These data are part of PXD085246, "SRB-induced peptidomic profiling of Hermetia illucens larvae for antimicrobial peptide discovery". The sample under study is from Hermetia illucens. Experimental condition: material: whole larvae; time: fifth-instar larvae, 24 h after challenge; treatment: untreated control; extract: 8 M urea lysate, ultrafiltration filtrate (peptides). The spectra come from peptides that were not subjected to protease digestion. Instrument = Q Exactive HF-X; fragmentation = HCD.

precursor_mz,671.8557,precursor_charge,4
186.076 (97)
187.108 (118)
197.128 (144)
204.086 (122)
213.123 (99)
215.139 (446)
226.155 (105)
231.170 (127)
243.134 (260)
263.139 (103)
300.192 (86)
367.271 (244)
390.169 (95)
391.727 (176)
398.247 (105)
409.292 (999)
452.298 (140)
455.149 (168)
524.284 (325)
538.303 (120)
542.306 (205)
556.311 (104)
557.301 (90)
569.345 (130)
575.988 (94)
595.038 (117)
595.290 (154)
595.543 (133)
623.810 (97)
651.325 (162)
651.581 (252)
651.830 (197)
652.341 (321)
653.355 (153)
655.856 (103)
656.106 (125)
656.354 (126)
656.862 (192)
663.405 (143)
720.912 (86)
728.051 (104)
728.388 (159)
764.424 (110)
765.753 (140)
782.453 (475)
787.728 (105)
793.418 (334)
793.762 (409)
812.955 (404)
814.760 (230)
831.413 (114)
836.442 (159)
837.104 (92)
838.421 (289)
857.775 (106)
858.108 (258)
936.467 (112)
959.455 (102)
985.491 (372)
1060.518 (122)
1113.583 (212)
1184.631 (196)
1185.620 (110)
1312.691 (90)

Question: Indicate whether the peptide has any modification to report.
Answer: Yes, modified as follows: oxidation on M3.

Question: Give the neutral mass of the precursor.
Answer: With 1.00728 as the proton mass, (m/z − 1.00728) × 4 = 2683.394 Da.

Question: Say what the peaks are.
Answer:
a2: 215.139
y13++: 812.955
y7: 985.491
y4: 524.284
y5: 652.341
y6: 838.421
b2: 243.134
y21+++ iso1: 858.108
y20+++: 814.760
y8: 1113.583
y13+++: 542.306
y9: 1184.631
y10++: 656.862
y18+++ iso1: 728.388
y19+++: 765.753
p-CH4SO++++ iso2: 656.354
p-CH4SO++++ iso1: 656.106
b9: 1060.518
y12++: 764.424
y21+++: 857.775
y18+++: 728.051
p-CH4SO++++: 655.856
b8: 959.455
b3: 390.169
y14+++: 575.988
y8++: 557.301
y11++: 720.912

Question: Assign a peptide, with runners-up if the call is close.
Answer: LEM(+15.99)IGRNETPSKKAKFWQSYVR, near certain

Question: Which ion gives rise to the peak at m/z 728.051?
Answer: m/z 728.051 is identified as y18+++, representing the last 18 residues (GRNETPSKKAKFWQSYVR), charge 3+.

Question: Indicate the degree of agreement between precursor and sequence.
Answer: The calculated m/z is 671.8549, so the error is +1.2 ppm.